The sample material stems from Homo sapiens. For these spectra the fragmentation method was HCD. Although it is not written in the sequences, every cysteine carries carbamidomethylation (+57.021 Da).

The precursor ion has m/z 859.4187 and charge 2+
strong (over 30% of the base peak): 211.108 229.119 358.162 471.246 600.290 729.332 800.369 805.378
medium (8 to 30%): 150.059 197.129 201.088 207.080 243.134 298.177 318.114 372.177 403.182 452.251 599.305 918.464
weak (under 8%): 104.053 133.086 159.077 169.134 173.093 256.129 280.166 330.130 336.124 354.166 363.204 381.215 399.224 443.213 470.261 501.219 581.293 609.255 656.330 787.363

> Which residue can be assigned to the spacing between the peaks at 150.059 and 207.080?
The observed gap, 57.021, agrees with the residue mass of glycine (G), 57.021.

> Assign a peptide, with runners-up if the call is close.
1. (ac)-SVELEEALPVTTAEGM	very strong, 99%

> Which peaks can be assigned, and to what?
- 104.053: immonium M
- 150.059: y1
- 169.134: int PV-28
- 173.093: int TA
- 197.129: int PV
- 201.088: int EA
- 207.080: y2
- 211.108: b2-18
- 229.119: b2
- 243.134: int EL
- 280.166: int PVT-18
- 298.177: int PVT
- 318.114: y3-18
- 330.130: int EEA
- 336.124: y3
- 354.166: int ELE-18
- 358.162: b3
- 372.177: int ELE
- 399.224: int PVTT
- 403.182: int TTAE
- 443.213: int LEEA
- 470.261: int PVTTA
- 471.246: b4
- 501.219: int ELEE
- 599.305: int PVTTAE
- 600.290: b5
- 609.255: y6
- 729.332: b6
- 787.363: y8-18
- 800.369: b7
- 805.378: y8
- 918.464: y9

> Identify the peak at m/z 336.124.
The m/z 336.124 peak is y3, meaning the last 3 residues (EGM), charge 1+.

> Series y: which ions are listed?
y1, y2, y3, y6, y8 and y9.

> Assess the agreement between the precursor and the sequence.
A theoretical m/z of 859.4137 puts the error at +5.9 ppm.

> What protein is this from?
Histone H1.10 (H1-10, Q92522), residues 2 to 17.